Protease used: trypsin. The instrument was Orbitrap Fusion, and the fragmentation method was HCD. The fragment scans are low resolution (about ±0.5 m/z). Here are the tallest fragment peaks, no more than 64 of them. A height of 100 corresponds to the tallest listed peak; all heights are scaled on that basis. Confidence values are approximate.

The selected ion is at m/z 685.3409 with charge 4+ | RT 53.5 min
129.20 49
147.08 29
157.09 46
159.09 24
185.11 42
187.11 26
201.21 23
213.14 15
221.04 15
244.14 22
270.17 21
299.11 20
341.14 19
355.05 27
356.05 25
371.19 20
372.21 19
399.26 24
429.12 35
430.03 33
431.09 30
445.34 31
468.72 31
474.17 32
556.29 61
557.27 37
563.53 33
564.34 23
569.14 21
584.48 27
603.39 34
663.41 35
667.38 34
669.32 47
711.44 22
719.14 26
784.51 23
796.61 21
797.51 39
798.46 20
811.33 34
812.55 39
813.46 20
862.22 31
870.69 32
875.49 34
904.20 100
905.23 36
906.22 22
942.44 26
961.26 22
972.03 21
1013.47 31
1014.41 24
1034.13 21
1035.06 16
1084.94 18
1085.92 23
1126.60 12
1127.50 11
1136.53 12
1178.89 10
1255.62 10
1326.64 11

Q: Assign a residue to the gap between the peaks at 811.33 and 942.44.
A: The spacing of 131.11 matches methionine (M), whose residue mass is 131.04.

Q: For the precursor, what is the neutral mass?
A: 2737.334 Da, from (m/z − 1.00728) × 4.

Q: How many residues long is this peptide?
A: Residue count: 25.

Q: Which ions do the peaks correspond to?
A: {"y1-18": 157.09, "b3-17": 355.05, "b7^2": 399.26, "y4": 474.17, "b5": 556.29, "y12^2": 663.41, "b6": 669.32, "y14^2": 784.51, "b7": 797.51, "b7 iso1": 798.46, "y7": 811.33, "y16^2 or y24^3": 870.69, "y8": 942.44, "y9": 1013.47, "y9 iso1": 1014.41, "y10": 1126.60}

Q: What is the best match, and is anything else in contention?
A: KENALIQMADGNQAQLAMSHLNGQR - 0.99

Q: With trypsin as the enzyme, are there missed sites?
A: 1, C-terminal to K1.

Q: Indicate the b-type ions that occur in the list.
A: b5, b6 and b7.